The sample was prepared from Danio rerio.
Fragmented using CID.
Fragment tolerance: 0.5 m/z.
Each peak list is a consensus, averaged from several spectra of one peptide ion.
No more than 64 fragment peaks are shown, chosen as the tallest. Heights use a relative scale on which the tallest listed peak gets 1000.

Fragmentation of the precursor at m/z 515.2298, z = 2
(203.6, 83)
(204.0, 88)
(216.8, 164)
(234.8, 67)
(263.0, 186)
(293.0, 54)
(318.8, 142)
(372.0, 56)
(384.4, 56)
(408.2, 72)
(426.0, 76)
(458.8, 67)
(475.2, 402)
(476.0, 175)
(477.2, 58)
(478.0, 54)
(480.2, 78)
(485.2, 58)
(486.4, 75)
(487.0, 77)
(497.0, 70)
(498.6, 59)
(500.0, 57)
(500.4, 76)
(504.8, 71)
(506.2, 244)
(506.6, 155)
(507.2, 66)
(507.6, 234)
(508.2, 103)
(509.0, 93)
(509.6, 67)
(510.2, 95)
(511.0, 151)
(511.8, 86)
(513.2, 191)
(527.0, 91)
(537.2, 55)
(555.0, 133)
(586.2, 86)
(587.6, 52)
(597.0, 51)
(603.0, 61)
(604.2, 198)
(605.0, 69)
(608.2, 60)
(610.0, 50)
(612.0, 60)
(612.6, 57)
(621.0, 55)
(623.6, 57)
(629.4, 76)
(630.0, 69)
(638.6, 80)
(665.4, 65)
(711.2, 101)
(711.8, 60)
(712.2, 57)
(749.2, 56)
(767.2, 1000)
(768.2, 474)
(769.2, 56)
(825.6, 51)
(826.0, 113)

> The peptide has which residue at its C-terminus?
K, lysine.

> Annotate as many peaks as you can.
  204.0 y2
  263.0 b2
  426.0 b3
  475.2 y5
  506.2 precursor-H2O^2
  555.0 b4
  586.2 y6-H2O
  604.2 y6
  711.2 b6
  749.2 y7-H2O
  767.2 y7
  768.2 y7 13C

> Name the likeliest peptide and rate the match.
#1 FDYEGVDGK	almost certain, 99%